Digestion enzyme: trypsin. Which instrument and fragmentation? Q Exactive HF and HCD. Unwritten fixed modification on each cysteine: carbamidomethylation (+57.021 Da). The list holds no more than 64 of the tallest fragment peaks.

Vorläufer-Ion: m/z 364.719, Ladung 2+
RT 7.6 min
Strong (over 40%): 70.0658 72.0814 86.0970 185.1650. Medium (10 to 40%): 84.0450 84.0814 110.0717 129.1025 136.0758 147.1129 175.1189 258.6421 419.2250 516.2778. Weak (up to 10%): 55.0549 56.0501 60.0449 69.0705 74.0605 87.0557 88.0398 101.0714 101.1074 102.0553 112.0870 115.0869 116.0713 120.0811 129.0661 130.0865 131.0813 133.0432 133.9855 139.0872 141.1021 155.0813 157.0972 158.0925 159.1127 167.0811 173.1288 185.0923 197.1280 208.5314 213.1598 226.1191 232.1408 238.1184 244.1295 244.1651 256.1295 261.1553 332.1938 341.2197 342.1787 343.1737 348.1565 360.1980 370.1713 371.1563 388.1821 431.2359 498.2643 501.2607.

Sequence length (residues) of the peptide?
7 residues in total.

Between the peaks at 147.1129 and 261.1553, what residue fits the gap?
For a gap of 114.0424, the match is asparagine (N), with residue mass 114.0429.

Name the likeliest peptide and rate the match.
VIPSANK (95%)

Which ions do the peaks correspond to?
immonium S: 60.0449
immonium P: 70.0658
immonium V: 72.0814
immonium K-NH3: 84.0814
immonium L/I: 86.0970
immonium N: 87.0557
immonium K: 101.1074
y1-H2O: 129.1025
y1-NH3: 130.0865
y1: 147.1129
int. PS-CO: 157.0972
int. PS-H2O: 167.0811
int. PS: 185.0923
a2: 185.1650
b2: 213.1598
int. PSA-H2O: 238.1184
y2-NH3: 244.1295
int. PSA: 256.1295
y5++: 258.6421
y2: 261.1553
y3: 332.1938
int. PSAN: 370.1713
y4: 419.2250
y5-H2O: 498.2643
y5: 516.2778

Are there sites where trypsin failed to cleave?
Zero missed sites.

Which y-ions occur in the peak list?
y1, y2, y3, y4 and y5.

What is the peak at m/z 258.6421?
m/z 258.6421 = y5++; the last 5 residues (PSANK), charge 2+.